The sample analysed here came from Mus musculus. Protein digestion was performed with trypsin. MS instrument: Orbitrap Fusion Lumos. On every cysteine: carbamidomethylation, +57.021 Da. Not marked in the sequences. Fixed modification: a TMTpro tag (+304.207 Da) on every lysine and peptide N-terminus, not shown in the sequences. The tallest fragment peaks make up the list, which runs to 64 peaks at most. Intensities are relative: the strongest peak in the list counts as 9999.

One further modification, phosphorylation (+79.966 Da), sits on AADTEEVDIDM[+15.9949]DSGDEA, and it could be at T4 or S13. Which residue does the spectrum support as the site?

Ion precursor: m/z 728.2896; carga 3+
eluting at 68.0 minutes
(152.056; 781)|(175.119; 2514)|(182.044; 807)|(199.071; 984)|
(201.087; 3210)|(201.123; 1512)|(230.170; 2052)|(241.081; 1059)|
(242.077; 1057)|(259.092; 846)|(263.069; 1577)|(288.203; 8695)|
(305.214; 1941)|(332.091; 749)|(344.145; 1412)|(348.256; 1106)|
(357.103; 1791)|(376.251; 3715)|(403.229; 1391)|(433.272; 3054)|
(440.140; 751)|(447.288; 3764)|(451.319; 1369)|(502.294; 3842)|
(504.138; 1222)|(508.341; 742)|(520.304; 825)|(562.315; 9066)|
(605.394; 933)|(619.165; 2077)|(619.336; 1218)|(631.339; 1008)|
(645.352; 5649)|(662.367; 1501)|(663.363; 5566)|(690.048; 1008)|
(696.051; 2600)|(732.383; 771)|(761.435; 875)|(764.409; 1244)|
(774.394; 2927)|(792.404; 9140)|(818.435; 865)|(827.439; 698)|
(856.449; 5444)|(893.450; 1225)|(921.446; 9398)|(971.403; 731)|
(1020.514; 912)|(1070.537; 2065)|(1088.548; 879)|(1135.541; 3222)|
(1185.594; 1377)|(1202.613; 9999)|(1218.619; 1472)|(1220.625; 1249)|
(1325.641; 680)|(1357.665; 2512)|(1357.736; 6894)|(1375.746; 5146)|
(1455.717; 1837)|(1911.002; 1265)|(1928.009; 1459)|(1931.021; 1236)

It sits on S13: AADTEEVDIDM[+15.9949]DS[+79.9663]GDEA. The signal assigned to b4 at 663.363, b5 at 792.404 and b6 at 921.446 is compatible with S13 and not with T4.

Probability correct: 99%
Peak assignments:
- y2-H2O, 201.087
- tag ion, 305.214
- int EVD, 344.145
- a1, 348.256
- b1, 376.251
- b2, 447.288
- b3, 562.315
- b4-H2O, 645.352
- b4, 663.363
- a5, 764.409
- b5-H2O, 774.394
- b5, 792.404
- a6, 893.450
- b6, 921.446
- b7, 1020.514
- b8, 1135.541